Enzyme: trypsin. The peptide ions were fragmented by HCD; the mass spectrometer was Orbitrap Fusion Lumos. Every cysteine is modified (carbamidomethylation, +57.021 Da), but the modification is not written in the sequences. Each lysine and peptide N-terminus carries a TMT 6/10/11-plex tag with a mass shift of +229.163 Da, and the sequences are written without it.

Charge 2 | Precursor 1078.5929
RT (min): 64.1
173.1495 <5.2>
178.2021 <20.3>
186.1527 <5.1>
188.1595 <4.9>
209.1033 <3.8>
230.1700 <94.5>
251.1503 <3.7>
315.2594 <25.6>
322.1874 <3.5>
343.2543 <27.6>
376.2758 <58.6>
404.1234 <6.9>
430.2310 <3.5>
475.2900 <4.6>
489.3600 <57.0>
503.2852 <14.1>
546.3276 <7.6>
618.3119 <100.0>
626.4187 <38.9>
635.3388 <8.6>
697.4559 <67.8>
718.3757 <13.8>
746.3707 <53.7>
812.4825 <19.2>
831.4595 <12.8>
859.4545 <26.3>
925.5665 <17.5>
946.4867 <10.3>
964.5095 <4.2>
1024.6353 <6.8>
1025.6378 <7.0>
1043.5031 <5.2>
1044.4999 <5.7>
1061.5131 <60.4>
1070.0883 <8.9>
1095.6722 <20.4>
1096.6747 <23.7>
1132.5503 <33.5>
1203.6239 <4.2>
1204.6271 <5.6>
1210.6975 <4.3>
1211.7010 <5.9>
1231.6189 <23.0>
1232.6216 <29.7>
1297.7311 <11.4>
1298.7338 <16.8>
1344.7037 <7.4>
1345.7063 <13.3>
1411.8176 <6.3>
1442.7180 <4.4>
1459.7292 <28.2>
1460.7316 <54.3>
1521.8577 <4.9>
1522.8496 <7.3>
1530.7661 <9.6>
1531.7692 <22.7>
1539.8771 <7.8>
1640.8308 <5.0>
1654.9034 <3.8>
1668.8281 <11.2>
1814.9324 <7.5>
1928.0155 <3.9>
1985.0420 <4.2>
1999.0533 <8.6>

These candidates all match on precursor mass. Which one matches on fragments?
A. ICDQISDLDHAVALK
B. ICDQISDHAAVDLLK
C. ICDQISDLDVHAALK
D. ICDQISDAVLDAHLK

Answer: D
Matched b and y ion counts: 12 for A, 12 for B, 12 for C and 22 for D.

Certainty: 0.99
Fragment assignments: b3 at 618.3119; tag ion at 230.1700; y4 at 697.4559; b7 at 1061.5131; y1 at 376.2758; y2 at 489.3600; b4 at 746.3707; y3 at 626.4187; b8 at 1132.5503; b9 isotope at 1232.6216; b11 at 1459.7292; b1 at 343.2543; b5 at 859.4545; a1 at 315.2594; y8 isotope at 1096.6747; b9 at 1231.6189; y8 at 1095.6722; y5 at 812.4825; y6 at 925.5665; y10 isotope at 1298.7338; b2 at 503.2852; a4 at 718.3757; a5 at 831.4595; y10 at 1297.7311; b6 at 946.4867; b12 at 1530.7661; prec-NH3(2+) at 1070.0883; b10 at 1344.7037; y12-NH3 isotope at 1522.8496; y7 isotope at 1025.6378; int. CDQ at 404.1234; y7 at 1024.6353; y9 isotope at 1211.7010; b7-H2O isotope at 1044.4999; a9 isotope at 1204.6271; b7-H2O at 1043.5031; y12-NH3 at 1521.8577; a2 at 475.2900; y9 at 1210.6975; a9 at 1203.6239; int. AH at 209.1033; int. HL at 251.1503; int. AHL at 322.1874